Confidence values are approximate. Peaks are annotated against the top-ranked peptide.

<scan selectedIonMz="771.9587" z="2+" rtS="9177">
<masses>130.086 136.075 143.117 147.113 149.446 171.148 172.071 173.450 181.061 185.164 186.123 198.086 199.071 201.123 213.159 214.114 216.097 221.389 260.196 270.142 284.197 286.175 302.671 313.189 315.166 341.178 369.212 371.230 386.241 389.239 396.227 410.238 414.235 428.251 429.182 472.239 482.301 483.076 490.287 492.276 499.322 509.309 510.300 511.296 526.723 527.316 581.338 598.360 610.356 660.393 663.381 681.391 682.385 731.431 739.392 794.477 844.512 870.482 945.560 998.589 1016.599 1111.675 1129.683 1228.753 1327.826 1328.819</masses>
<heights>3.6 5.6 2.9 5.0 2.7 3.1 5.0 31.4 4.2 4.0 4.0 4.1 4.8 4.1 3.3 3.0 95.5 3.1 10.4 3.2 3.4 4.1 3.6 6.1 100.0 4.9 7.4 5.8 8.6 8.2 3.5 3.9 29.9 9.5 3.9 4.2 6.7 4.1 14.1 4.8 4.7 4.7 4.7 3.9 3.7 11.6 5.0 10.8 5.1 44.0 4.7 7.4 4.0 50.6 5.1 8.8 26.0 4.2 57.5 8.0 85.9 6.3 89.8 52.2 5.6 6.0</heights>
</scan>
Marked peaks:
* 130.086 = y1-NH3
* 147.113 = y1
* 185.164 = internal-VL-CO
* 198.086 = b2-H2O
* 199.071 = b2-NH3
* 213.159 = internal-VL
* 216.097 = b2
* 260.196 = y2
* 284.197 = internal-VLA
* 286.175 = internal-LAT
* 313.189 = internal-NVV
* 315.166 = b3
* 371.230 = y3-H2O
* 386.241 = a4
* 389.239 = y3
* 396.227 = b4-H2O
* 414.235 = b4
* 490.287 = y4
* 499.322 = a5
* 509.309 = b5-H2O
* 527.316 = b5
* 598.360 = b6
* 660.393 = y6
* 681.391 = b7-H2O
* 682.385 = b7-NH3
* 731.431 = y7
* 794.477 = b8-H2O
* 844.512 = y8
* 945.560 = y9
* 998.589 = y10-H2O
* 1016.599 = y10
* 1111.675 = y11-H2O
* 1129.683 = y11
* 1228.753 = y12
* 1327.826 = y13
* 1328.819 = y13 M+1
Proposed sequence: TNVVLATLAGLTELK [99%]
Mass error: -0.0 ppm; Intensity explained: 83%; Bond coverage: 12 of 14; Protein match: Small ribosomal subunit protein uS5 (rpsE, C0CVH0); Protein's organism: [Clostridium] asparagiforme; Residues the ladder does not order: T1-N2, G10-L11

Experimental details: Recorded for this sample: material: cell lysate; treatment: vehicle (DMSO); time: 4 h. Digestion protease: trypsin. MS/MS acquired on Orbitrap Fusion.